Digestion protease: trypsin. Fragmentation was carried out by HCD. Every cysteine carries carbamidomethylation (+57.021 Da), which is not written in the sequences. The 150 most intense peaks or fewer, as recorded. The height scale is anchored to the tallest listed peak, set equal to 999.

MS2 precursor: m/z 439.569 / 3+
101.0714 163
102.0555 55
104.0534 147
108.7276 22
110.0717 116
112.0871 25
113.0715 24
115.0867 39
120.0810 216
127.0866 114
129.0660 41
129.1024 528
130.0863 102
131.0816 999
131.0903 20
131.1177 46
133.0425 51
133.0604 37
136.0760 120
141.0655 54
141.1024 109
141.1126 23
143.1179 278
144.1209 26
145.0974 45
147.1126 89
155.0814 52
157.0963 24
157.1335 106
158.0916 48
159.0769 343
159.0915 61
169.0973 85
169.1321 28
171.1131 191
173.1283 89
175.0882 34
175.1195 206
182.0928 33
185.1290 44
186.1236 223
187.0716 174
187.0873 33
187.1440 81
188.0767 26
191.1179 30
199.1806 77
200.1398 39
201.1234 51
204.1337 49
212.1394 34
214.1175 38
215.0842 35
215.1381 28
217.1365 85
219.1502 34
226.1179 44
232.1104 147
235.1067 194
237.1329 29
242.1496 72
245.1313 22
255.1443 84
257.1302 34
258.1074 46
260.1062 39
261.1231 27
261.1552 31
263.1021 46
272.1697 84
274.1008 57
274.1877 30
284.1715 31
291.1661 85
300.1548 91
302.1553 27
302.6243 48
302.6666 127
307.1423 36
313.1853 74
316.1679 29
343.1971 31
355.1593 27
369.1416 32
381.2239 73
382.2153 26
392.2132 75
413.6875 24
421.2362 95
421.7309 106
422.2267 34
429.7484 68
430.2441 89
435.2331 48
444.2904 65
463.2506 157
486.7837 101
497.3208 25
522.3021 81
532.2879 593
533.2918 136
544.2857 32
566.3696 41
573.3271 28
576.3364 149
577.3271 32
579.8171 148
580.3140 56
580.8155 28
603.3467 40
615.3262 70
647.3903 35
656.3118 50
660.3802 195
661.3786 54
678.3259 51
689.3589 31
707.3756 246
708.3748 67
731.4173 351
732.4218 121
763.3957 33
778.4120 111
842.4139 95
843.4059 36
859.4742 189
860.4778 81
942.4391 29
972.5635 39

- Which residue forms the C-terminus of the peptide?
  Arginine, symbol R.

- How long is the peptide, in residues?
  The peptide is 12 residues long.

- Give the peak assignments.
  131.0816 a2 | 532.2879 y4 | 731.4173 y6 | 159.0769 b2 | 175.1195 y1 | 660.3802 y5 | 859.4742 y7 | 101.0714 Q immonium | 579.8171 y10 2+ | 533.2918 y4 13C | 732.4218 y6 13C | 136.0760 Y immonium | 421.7309 y7-NH3 2+ | 486.7837 y8 2+ | 300.1548 internal DAL | 430.2441 y7 2+ | 255.1443 y2-NH3 | 272.1697 y2 | 860.4778 y7 13C | 522.3021 y9 2+ | 313.1853 internal ALQ | 615.3262 y11 2+ | 274.1008 b3 | 580.3140 y10 2+ 13C | 141.0655 b2-H2O | 661.3786 y5 13C | 435.2331 y3 | 158.0916 y1-NH3 | 258.1074 internal ADA | 972.5635 y8 | 580.8155 y10 2+ 13C2 | 112.0871 R-NH3 immonium

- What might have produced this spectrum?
  SADALQAKPYPR
Estimated probability: 99%
Other candidates: -
Probable second peptide in the scan: TAMTALGSK [z=2] - 147.1126 y1 | 291.1661 y3 | 576.3364 y6 | 707.3756 y7 | 778.4120 y8